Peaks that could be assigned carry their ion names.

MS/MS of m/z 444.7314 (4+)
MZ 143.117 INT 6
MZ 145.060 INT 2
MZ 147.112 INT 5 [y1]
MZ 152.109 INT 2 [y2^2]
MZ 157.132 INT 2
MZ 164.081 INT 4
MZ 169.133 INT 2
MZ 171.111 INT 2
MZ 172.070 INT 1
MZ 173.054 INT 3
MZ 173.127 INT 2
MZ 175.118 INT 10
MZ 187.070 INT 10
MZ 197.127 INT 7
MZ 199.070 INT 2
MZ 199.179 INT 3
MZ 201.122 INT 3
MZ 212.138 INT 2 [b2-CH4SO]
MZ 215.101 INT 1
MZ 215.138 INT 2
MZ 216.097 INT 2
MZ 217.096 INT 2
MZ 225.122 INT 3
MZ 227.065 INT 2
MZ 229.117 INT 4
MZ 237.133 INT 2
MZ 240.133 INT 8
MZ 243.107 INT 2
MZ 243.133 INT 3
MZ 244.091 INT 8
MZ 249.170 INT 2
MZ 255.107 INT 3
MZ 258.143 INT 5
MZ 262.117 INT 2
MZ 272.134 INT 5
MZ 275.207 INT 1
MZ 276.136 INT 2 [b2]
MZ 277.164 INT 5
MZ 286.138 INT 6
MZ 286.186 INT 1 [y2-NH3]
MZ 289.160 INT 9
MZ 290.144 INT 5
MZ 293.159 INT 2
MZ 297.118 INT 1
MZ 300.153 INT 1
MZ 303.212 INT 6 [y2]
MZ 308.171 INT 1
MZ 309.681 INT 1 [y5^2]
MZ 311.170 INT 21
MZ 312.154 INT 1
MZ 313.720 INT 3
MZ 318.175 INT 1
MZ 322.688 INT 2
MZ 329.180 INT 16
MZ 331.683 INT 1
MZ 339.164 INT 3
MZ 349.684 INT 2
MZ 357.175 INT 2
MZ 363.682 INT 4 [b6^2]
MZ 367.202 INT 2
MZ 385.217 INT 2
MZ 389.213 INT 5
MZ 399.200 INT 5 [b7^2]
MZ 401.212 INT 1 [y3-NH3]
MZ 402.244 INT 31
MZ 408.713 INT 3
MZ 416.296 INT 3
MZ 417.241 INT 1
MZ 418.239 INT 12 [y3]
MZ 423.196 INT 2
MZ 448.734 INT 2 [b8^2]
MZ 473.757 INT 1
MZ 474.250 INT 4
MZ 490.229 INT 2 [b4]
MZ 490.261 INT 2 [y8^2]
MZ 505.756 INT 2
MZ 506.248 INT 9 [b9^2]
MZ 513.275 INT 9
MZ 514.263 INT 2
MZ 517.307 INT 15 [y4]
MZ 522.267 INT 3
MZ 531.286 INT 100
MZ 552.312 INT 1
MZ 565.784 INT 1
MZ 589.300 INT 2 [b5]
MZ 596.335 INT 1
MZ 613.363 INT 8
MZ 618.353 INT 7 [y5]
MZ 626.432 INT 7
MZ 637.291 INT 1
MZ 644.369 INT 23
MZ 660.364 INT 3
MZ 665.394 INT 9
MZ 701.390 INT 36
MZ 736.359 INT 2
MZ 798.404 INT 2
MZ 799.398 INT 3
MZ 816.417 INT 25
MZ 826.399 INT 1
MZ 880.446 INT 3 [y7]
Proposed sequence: M(+15.99)KVDVHAVN(+0.98)FTVDRK
Probability correct: 0.85
Modified residues: oxidation on M1 and deamidation on N9
Formula: C77H126N22O24S
Calculated mass: 1774.9036 Da
Intensity explained: 14%
Backbone bonds with an ion: 12 of 14
Protein: Sigma 54 modulation protein/ribosomal protein S30EA (Fjoh_1935, A5FIJ8)
Protein positions: 1-15
Protein's organism: Flavobacterium johnsoniae
Precursor neutral mass: 1774.896 Da
Stretches of unproven order: M1-K2, V3-D4

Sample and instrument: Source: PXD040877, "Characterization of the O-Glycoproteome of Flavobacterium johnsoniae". The sample was taken from Flavobacterium johnsoniae UW101. Conditions of this sample: strain: UW101; material: soluble fraction; extract: SDS-PAGE gel bands, trypsin digest. Protease used: trypsin. Instrument for these spectra: Orbitrap Fusion Lumos.